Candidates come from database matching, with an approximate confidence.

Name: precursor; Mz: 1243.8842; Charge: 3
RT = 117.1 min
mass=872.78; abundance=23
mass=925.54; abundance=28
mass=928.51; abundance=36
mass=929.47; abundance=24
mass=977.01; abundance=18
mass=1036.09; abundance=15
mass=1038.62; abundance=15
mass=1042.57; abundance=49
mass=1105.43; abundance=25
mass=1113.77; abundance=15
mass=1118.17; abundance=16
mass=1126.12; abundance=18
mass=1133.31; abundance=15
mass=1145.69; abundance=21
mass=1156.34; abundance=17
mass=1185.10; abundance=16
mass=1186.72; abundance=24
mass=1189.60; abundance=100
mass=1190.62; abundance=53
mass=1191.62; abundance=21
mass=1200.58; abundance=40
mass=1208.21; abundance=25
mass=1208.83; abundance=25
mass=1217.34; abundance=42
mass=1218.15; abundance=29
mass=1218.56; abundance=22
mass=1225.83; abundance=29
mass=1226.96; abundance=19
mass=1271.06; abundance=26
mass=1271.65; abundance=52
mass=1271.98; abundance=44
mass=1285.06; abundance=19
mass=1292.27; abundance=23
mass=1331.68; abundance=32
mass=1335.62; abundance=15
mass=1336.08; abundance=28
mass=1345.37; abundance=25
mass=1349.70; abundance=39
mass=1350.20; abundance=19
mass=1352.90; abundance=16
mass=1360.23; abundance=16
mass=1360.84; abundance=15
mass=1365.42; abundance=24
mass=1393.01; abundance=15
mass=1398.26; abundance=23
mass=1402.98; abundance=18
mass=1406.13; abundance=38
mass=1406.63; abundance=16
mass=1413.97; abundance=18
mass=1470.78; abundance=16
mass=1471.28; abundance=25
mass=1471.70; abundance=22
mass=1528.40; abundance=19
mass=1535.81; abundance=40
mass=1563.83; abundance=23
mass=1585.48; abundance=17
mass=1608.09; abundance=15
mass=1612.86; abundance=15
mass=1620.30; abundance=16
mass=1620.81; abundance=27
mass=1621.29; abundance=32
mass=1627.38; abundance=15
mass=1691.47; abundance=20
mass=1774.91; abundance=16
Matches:
1) DRVDEEALNFPYEDDFDNDVDALLEEGLC[Carbamidomethyl]AP[Oxidation]K | 0.35
2) anything else | 0.65
Measured neutral mass: 3728.631 Da
Explained peaks: {"928.51": "b8", "929.47": "b8 13C", "1036.09": "b17^2", "1042.57": "b9", "1145.69": "y10", "1189.60": "b10", "1190.62": "b10 13C", "1271.06": "y22^2", "1331.68": "y12", "1349.70": "b23^2", "1406.13": "b24^2", "1470.78": "b25^2", "1563.83": "b27^2", "1620.30": "b28^2", "1691.47": "b29-H2O^2", "1774.91": "y16"}

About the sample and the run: Source species: Homo sapiens. Sample details: material: DGCR8 protein gel band; genotype: control; extract: in-gel tryptic digest. Digestion of the proteins employed trypsin. Instrument = Orbitrap Fusion; fragmentation = CID. Expect fragment mass errors of up to 0.5 m/z.